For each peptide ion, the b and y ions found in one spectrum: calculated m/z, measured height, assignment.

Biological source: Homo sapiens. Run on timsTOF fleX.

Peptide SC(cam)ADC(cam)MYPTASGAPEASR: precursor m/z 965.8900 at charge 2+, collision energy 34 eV
946.459 [100] (y10),
1043.512 [92] (y11),
462.231 [85] (y4),
1206.575 [73] (y12),
888.268 [70] (b7),
725.205 [61] (b6),
774.374 [50] (y8),
559.283 [44] (y5),
1372.497 [26] (b13)

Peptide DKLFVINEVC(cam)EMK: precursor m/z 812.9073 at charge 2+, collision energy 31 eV
909.380 [100] (y7),
603.350 [93] (b5),
959.520 [91] (b8),
716.434 [76] (b6),
357.213 [73] (b3),
1022.465 [66] (y8),
1268.601 [61] (y10),
504.282 [60] (b4),
1381.685 [50] (y11),
1058.588 [43] (b9)

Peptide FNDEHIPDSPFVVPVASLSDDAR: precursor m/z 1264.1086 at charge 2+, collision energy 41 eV
476.210 [100] (y4),
1055.443 [92] (b9),
933.464 [87] (y9),
756.331 [59] (b6),
1030.516 [37] (y10)

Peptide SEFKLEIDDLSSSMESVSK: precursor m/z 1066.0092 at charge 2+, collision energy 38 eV
734.372 [100] (b6),
605.329 [88] (b5),
420.245 [74] (y4),
492.245 [71] (b4),
1526.689 [71] (y14),
941.424 [65] (y9),
333.213 [64] (y3),
1169.535 [46] (y11),
1077.510 [45] (b9),
1277.626 [21] (b11),
854.392 [19] (y8),
1397.646 [19] (y13)

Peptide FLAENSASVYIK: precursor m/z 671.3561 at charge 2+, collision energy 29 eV
1081.552 [100] (y10),
881.473 [85] (y8),
1082.515 [72] (b10),
680.398 [64] (y6),
423.260 [58] (y3),
522.329 [55] (y4),
733.352 [53] (b7),
332.197 [52] (b3),
767.430 [48] (y7),
575.282 [38] (b5),
1010.515 [37] (y9),
609.361 [11] (y5)

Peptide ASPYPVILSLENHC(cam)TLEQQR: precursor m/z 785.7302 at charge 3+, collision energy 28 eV
968.999 [100] (y16^2),
728.398 [86] (b7),
1099.057 [84] (y18^2),
536.254 [81] (y8^2),
920.473 [78] (y15^2),
1050.531 [76] (y17^2),
560.279 [71] (y4),
419.193 [55] (b4),
928.514 [52] (b9),
814.396 [38] (y13^2),
934.441 [20] (y7)

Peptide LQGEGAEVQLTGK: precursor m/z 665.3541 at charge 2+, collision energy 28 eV
299.171 [100] (b3),
428.214 [86] (b4),
1088.558 [80] (y11),
485.235 [79] (b5),
902.494 [64] (y9),
912.442 [61] (b9),
685.315 [56] (b7),
1025.526 [51] (b10),
546.325 [50] (y5),
418.266 [48] (y4),
774.436 [44] (y7),
1126.574 [41] (b11),
845.473 [38] (y8),
645.393 [30] (y6),
556.273 [27] (b6),
1216.617 [22] (y12)

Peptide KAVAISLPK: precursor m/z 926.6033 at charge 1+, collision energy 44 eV
444.282 [100] (y4),
570.361 [89] (b6),
483.329 [81] (b5),
683.445 [76] (b7),
557.366 [72] (y5),
628.403 [65] (y6),
357.250 [53] (y3),
780.498 [48] (b8)

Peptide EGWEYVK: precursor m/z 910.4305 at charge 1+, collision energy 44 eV
764.325 [100] (b6),
538.287 [97] (y4),
502.193 [91] (b4),
665.257 [91] (b5),
409.245 [88] (y3),
781.388 [77] (y6),
724.366 [67] (y5)

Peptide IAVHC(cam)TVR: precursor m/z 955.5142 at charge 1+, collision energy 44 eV
581.286 [100] (b5),
421.256 [94] (b4),
682.334 [80] (b6),
771.393 [66] (y6),
535.266 [15] (y4),
781.403 [13] (b7)

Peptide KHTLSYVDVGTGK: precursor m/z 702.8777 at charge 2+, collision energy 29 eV
829.457 [100] (b7),
461.272 [69] (y5),
480.293 [65] (b4),
730.388 [49] (b6),
944.484 [47] (b8),
1139.594 [37] (y11),
925.463 [22] (y9)

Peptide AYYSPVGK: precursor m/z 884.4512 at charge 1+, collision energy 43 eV
681.324 [100] (b6),
400.255 [79] (y4),
487.287 [58] (y5),
813.414 [29] (y7),
650.351 [13] (y6)

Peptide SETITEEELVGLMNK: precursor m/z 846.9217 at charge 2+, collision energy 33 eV
562.302 [100] (y5),
392.196 [57] (y3),
661.304 [45] (b6),
661.370 [43] (y6),
431.214 [35] (b4),
318.130 [34] (b3),
1131.542 [33] (b10),
1032.539 [32] (y9),
919.389 [29] (b8),
774.454 [25] (y7),
1032.473 [24] (b9),
532.261 [24] (b5),
903.497 [23] (y8),
790.346 [22] (b7),
505.280 [22] (y4),
1161.582 [20] (y10),
1476.761 [19] (y13),
1301.647 [17] (b12),
1188.563 [16] (b11),
261.156 [16] (y2),
217.082 [13] (b2),
1375.714 [13] (y12),
1432.688 [11] (b13),
1262.630 [3] (y11)

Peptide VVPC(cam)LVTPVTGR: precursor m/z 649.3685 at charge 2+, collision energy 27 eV
630.357 [100] (y6),
529.309 [91] (y5),
729.425 [70] (y7),
842.509 [69] (y8),
668.380 [53] (b6),
1099.593 [48] (y10),
569.312 [37] (b5),
1002.540 [25] (y9)